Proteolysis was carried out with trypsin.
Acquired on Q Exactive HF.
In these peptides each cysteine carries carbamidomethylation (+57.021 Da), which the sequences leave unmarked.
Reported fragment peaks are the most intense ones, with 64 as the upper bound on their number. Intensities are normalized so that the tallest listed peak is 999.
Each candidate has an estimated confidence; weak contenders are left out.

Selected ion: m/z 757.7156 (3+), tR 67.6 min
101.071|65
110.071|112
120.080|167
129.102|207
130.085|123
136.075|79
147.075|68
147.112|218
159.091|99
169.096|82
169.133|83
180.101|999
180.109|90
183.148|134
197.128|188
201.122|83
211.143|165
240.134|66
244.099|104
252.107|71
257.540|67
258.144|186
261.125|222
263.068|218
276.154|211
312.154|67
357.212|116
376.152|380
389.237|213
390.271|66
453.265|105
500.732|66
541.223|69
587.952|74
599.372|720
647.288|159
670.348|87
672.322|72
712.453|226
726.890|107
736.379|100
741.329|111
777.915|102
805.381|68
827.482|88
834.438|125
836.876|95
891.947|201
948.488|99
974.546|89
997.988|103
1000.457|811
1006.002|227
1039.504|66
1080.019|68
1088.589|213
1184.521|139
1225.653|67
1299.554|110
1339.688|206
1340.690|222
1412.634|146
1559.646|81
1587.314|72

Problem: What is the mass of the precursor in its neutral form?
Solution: Take the m/z, subtract 1.00728, multiply what remains by 3, and you get 2270.125 Da.

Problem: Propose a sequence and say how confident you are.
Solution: IM(ox)DLDNTIGGHNFDIPLLEK
Assignment confidence: high

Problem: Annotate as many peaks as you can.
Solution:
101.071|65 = unassigned
110.071|112 = Imm-H
120.080|167 = Imm-F
129.102|207 = y1-H2O
130.085|123 = y1-NH3
136.075|79 = unassigned
147.075|68 = unassigned
147.112|218 = y1
159.091|99 = unassigned
169.096|82 = unassigned
169.133|83 = unassigned
180.101|999 = unassigned
180.109|90 = unassigned
183.148|134 = internal-IP-CO
197.128|188 = b2-CH4SO
201.122|83 = unassigned
211.143|165 = internal-IP
240.134|66 = unassigned
244.099|104 = unassigned
252.107|71 = internal-HN
257.540|67 = unassigned
258.144|186 = y2-H2O
261.125|222 = b2
263.068|218 = internal-M(ox)D
276.154|211 = y2
312.154|67 = b3-CH4SO
357.212|116 = unassigned
376.152|380 = b3
389.237|213 = y3
390.271|66 = unassigned
453.265|105 = internal-PLLE
500.732|66 = unassigned
541.223|69 = unassigned
587.952|74 = unassigned
599.372|720 = y5
647.288|159 = unassigned
670.348|87 = y12++
672.322|72 = unassigned
712.453|226 = y6
726.890|107 = y13++
736.379|100 = prec-CH4SO+++
741.329|111 = unassigned
777.915|102 = unassigned
805.381|68 = unassigned
827.482|88 = y7
834.438|125 = y15++
836.876|95 = b15++
891.947|201 = y16++
948.488|99 = y17++
974.546|89 = y8
997.988|103 = unassigned
1000.457|811 = unassigned
1006.002|227 = y18++
1039.504|66 = unassigned
1080.019|68 = unassigned
1088.589|213 = y9
1184.521|139 = unassigned
1225.653|67 = y10
1299.554|110 = unassigned
1339.688|206 = y12
1340.690|222 = y12 isotope
1412.634|146 = unassigned
1559.646|81 = unassigned
1587.314|72 = unassigned